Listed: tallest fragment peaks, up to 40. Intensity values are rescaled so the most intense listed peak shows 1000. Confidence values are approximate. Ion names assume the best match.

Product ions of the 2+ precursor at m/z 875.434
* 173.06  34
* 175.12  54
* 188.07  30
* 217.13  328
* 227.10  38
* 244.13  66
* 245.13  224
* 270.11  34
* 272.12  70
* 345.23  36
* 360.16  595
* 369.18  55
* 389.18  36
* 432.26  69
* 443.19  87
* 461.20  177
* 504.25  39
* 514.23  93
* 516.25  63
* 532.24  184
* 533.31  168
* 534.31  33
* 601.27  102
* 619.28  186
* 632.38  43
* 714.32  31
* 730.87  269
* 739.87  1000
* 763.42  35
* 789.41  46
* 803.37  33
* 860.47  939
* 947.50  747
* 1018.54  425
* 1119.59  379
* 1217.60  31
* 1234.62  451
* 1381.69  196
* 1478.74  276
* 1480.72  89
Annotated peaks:
  175.12 y1
  345.23 y3
  432.26 y4
  533.31 y5
  632.38 y6
  763.42 y7
  860.47 y8
  947.50 y9
  1018.54 y10
  1119.59 y11
  1234.62 y12
  1381.69 y13
  1478.74 y14
  739.87 y14^2
  789.41 y15^2
  173.06 b2
  272.12 b3
  369.18 b4
  516.25 b5
  803.37 b8
  1217.60 y12-NH3
  730.87 y14-H2O^2
  714.32 b7-H2O
  244.13 a3
  217.13 internal-PF-CO
  245.13 internal-PF
  360.16 internal-PFD
  461.20 internal-PFDT
  532.24 internal-PFDTA
  619.28 internal-PFDTAS
Candidate sequences:
#1 N(+0.98)GVPFDTASPMVTSGIR: 0.98
Molecular formula: C75H120N20O26S | Theoretical neutral mass: 1748.8403 Da | Cleavages seen: 14 of 16 | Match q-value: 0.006 | Protein match: Serine hydroxymethyltransferase (glyA, A0A1I3W5L3) | Species: Methylocapsa palsarum | Measured neutral mass: 1748.853 Da | Order not fixed by the main ion series: N1-G2, G15-I16

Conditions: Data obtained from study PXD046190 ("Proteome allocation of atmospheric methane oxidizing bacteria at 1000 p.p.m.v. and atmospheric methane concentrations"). Organisms in this study: Methylocystis rosea SV97 and Methylocapsa palsarum. Experimental condition: strain: MG08; material: cells from filter culture. The peptides result from digestion with trypsin. MS2 spectra: HCD, acquired on Orbitrap Exploris 480.